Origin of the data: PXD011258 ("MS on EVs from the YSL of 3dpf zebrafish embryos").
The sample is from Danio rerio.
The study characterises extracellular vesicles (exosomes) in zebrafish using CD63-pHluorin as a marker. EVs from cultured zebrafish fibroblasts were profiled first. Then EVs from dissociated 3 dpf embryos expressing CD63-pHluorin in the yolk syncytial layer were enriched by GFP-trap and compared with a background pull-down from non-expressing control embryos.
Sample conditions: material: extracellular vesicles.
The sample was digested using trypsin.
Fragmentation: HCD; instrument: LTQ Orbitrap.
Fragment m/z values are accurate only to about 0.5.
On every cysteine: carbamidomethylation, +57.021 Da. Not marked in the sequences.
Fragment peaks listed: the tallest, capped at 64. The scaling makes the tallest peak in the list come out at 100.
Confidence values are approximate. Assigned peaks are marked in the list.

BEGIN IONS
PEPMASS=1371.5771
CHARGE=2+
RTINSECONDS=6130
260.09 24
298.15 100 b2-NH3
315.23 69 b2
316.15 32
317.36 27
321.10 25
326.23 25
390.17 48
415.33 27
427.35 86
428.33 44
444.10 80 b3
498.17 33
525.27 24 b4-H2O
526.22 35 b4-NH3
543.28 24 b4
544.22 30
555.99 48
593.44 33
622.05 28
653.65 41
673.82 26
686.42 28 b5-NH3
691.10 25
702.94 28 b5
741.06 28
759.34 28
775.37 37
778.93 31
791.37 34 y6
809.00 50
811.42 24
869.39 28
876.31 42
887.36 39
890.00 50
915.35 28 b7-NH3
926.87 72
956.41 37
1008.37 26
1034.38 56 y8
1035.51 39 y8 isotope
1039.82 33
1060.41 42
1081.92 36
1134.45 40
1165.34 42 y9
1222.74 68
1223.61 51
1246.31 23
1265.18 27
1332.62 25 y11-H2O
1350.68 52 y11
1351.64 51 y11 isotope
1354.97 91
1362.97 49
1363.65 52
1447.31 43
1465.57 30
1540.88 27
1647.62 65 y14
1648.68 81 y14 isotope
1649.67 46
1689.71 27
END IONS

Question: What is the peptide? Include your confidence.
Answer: QWEVCNDYPSLQGMGWCNNEVR - 0.99

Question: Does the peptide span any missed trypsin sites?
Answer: Zero.

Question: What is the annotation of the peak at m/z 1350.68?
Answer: The peak at m/z 1350.68 is assigned to y11, which represents the last 11 residues (QGMGWCNNEVR), charge 1+.